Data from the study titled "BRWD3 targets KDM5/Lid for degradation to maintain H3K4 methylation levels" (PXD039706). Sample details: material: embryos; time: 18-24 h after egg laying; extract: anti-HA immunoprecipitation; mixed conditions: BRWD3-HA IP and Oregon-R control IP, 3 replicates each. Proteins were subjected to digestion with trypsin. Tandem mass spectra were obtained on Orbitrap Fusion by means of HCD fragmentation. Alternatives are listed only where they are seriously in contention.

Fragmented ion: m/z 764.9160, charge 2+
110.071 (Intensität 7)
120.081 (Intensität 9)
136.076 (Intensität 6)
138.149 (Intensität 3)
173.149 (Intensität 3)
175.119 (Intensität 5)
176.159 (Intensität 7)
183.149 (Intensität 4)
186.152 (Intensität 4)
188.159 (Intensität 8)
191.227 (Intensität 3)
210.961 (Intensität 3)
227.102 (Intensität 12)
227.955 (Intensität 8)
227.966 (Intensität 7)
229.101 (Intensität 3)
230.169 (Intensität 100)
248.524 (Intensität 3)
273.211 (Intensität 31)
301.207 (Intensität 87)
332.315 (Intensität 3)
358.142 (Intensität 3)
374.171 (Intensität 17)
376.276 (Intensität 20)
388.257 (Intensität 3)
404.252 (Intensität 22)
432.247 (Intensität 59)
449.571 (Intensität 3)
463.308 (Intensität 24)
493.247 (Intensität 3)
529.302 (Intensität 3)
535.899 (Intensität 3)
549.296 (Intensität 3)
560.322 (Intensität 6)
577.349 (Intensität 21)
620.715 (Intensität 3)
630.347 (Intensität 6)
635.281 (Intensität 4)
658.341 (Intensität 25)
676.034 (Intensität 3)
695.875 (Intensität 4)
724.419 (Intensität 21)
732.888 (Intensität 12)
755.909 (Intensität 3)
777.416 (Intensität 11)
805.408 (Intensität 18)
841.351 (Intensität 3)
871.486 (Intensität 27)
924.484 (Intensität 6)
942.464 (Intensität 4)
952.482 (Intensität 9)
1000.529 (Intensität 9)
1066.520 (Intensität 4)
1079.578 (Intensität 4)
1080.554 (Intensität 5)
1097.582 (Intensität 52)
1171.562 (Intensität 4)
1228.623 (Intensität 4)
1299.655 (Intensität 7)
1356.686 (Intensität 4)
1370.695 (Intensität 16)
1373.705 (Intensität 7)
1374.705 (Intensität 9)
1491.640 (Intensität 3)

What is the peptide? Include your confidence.
[TMT6plex]-AMPEFFNSK[TMT6plex] [0.99]

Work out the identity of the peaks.
  230.169 cleaved tag
  301.207 b1+
  432.247 b2+
  1097.582 y7+
  273.211 a1+
  871.486 y5+
  658.341 b4+
  463.308 y2+
  404.252 a2+
  577.349 y3+
  724.419 y4+
  376.276 y1+
  805.408 b5+
  374.171 int. PEF
  227.102 int. PE
  777.416 a5+
  952.482 b6+
  120.081 immonium F
  1000.529 y6+
  630.347 a4+
  560.322 y3-NH3+
  924.484 a6+
  1080.554 y7-NH3+
  1079.578 y7-H2O+
  1228.623 y8+
  1066.520 b7+
  635.281 int. PEFFN
  358.142 int. MPE
  529.302 b3+
  549.296 y7++
  229.101 int. MP
  755.909 parent-H2O++